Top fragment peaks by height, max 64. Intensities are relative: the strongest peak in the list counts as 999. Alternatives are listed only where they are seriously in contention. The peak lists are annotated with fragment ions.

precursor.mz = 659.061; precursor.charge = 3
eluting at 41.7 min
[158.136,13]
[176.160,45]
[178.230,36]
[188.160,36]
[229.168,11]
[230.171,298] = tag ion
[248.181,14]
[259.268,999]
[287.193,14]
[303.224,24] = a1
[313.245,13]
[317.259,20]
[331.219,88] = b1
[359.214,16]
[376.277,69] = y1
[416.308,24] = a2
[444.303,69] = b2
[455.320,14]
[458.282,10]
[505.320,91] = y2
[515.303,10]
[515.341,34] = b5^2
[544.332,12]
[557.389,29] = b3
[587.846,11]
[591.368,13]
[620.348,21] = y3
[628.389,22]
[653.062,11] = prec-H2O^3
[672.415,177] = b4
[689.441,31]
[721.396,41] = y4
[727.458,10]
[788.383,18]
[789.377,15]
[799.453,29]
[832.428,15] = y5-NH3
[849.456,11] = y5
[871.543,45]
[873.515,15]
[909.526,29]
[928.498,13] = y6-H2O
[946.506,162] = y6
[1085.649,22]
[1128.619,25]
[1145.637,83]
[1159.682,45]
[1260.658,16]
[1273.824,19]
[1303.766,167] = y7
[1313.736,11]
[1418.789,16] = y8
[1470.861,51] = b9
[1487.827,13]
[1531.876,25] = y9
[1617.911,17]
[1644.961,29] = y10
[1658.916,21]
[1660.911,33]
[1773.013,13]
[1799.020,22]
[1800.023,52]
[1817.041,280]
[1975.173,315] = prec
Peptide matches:
1) [TMT6plex]-TIIDK[TMT6plex]PQTDEK[TMT6plex] | 0.99
PTMs: a TMT 6/10/11-plex tag on the N-terminus, a TMT 6/10/11-plex tag on K5 and a TMT 6/10/11-plex tag on K11 | Molecular formula: C79[13C]12H154N17[15N]3O27 | Calculated mass: 1974.1606 Da | Bond coverage: 10 of 10 | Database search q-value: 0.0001 | From protein: Gluconokinase (gntK, P12011) | Protein positions: 267-277 | Protein's organism: Bacillus subtilis | Observed mass: 1974.161 Da
Probably mixed in: [TMT6plex]-EVGIVTNK[TMT6plex], charge 2, m/z 659.41; its peaks: b2 458.28, b3 515.30, y3 591.37, b4 628.39, b5 727.46

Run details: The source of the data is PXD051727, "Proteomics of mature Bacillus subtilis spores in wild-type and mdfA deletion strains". The sample derives from Bacillus subtilis PY79. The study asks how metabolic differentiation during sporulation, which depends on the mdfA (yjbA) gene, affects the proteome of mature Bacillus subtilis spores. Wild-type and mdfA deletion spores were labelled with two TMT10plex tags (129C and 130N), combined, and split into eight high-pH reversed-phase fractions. Recorded for this sample: strain: PY79; material: mature spores; extract: high pH reversed-phase peptide fraction; fraction: 4. Protein cleavage by trypsin. Instrument used: Orbitrap Fusion.